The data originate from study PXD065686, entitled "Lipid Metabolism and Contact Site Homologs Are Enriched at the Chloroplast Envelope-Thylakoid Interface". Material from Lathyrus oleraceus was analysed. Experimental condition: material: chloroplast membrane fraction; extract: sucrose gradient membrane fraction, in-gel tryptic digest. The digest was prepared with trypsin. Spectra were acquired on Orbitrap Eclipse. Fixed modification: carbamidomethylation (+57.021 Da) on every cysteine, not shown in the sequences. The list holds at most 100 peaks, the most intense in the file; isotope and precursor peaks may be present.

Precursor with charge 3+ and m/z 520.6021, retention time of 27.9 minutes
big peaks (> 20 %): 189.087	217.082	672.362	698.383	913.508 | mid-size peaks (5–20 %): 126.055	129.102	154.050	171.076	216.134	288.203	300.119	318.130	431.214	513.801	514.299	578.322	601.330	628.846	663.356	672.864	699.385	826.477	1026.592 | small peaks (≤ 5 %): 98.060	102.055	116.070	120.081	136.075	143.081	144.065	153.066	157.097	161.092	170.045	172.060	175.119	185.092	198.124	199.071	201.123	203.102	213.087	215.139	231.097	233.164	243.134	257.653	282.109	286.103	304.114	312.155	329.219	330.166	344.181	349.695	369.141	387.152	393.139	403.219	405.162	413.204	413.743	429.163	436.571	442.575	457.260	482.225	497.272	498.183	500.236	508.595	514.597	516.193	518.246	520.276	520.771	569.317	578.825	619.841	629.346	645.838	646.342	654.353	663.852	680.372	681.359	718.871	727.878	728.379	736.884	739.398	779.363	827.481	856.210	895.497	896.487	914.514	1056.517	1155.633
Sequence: SESTELSKPSPEIR [99%]
Mods: none
Elemental formula: C65H110N18O26
Calculated monoisotopic mass: 1558.7839 Da
Precursor error: +0.4 ppm
Matched intensity: 82%
Backbone bonds with an ion: 12 of 13
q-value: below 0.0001
Organism: Pisum sativum
Measured neutral mass: 1558.784 Da
Order not shown by the fragments: P11-E12
Explained peaks: Imm-E (102.055) | int PS-CO (157.097) | y1 (175.119) | int PS (185.092) | a2 (189.087) | int SK-H2O (198.124) | b2-H2O (199.071) | int LS (201.123) | int TE-CO (203.102) | int TE-H2O (213.087) | int EL-CO (215.139) | int SK (216.134) | b2 (217.082) | int TE (231.097) | int EL (243.134) | y4++ (257.653) | b3-H2O (286.103) | y2 (288.203) | int EST-H2O (300.119) | b3 (304.114) | int ELS-H2O (312.155) | int EST (318.130) | int LSK (329.219) | int ELS (330.166) | int TEL (344.181) | y6++ (349.695) | b4-H2O (387.152) | b4 (405.162) | y7++ (413.743) | int STEL (431.214) | y8++ (457.260) | y4-NH3 (497.272) | y9++ (513.801) | y4 (514.299) | precursor-H2O+++ (514.597) | b5-H2O (516.193) | y10-H2O++ (569.317) | y10++ (578.322) | y10++ M+1 (578.825) | y5 (601.330) | y11-H2O++ (619.841) | y11++ (628.846) | y11++ M+1 (629.346) | y12-H2O++ (663.356) | y12-H2O++ M+1 (663.852) | y12++ (672.362) | y12++ M+1 (672.864) | y6-H2O (680.372) | y6-NH3 (681.359) | y6 (698.383) | y6 M+1 (699.385) | y13-H2O++ (727.878) | y13-H2O++ M+1 (728.379) | y13++ (736.884) | y7 (826.477) | y7 M+1 (827.481) | y8-H2O (895.497) | y8-NH3 (896.487) | y8 (913.508) | y8 M+1 (914.514) | y9 (1026.592) | y10 (1155.633)